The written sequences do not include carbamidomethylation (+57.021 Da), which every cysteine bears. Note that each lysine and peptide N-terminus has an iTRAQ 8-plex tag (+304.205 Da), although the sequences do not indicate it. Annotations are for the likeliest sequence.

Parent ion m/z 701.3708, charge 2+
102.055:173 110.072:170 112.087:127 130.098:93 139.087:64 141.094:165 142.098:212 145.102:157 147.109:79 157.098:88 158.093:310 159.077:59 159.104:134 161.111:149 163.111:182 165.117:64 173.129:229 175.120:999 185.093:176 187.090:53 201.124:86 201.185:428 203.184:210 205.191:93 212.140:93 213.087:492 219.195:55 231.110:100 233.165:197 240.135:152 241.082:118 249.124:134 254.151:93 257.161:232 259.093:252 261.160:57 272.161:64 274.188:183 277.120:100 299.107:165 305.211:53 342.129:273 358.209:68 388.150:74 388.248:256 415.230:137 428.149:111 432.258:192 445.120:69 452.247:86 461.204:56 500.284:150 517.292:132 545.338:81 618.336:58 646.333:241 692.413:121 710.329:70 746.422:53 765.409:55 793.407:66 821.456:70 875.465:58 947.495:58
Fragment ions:
m/z 175.120: y1 +R
m/z 274.188: y2 +V
m/z 432.258: y4 +GT
m/z 545.338: y5 +I
m/z 692.413: y6 +F
m/z 821.456: y7 +E
m/z 452.247: b1 +M[+15.9949]
m/z 710.329: b3 +EE
m/z 158.093: y1-17
m/z 257.161: y2-17
m/z 358.209: y3-17
m/z 415.230: y4-17
m/z 517.292: b2-64
m/z 646.333: b3-64
m/z 793.407: b4-64
m/z 254.151: IGT-18 internal
m/z 272.161: IGT internal
m/z 102.055: immonium E
m/z 112.087: immonium R-17
m/z 305.211: tag ion
Peptide matches:
1) M[+15.9949]EEFIGTVR: near certain, 99%
Precursor mass error: -0.4 ppm | Matched intensity: 37% | Backbone bonds with an ion: 7 of 8 | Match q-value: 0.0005 | Precursor neutral mass: 1400.727 Da | Order taken from the database: G6-T7

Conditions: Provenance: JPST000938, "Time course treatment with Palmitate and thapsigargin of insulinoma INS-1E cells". The sample under study is from Rattus rattus. Rat INS-1E insulinoma cells were treated with palmitate or thapsigargin over a time course (0, 4, 16, 24 h) in biological duplicate, each set labelled with iTRAQ 8-plex. The study maps the beta-cell proteome response to lipotoxicity and ER stress. The sample: material: INS-1E insulinoma cells; strain: INS-1E. Enzyme: trypsin. Run on LTQ Orbitrap Velos, fragmented with HCD.